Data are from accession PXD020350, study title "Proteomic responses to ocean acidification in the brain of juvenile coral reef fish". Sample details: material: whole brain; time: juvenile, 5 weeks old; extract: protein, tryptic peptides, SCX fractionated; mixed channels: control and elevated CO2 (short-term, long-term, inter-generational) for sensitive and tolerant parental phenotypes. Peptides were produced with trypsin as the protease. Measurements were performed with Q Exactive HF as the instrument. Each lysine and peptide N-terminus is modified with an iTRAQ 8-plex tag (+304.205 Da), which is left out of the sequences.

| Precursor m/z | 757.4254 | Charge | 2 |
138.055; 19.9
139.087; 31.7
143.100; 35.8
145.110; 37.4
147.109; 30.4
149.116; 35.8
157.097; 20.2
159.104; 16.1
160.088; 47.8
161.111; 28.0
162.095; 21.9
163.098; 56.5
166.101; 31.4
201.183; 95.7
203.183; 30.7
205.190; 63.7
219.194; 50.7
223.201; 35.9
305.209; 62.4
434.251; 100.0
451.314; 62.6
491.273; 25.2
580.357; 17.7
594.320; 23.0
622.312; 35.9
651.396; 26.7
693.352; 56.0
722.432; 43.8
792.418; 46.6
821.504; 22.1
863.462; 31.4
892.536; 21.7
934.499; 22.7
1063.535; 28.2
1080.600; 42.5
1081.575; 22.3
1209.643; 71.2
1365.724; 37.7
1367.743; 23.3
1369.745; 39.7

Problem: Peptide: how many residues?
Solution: 9 residues in total.

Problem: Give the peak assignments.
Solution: y1 451.314, y2 580.357, y3 651.396, y4 722.432, y5 821.504, y6 892.536, y8 1080.600, b1 434.251, b2 491.273, b3 622.312, b4 693.352, b5 792.418, b6 863.462, b7 934.499, b8 1063.535, a3 594.320, whole tag 305.209

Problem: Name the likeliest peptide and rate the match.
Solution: EGMAVAAEK
Match confidence: 0.99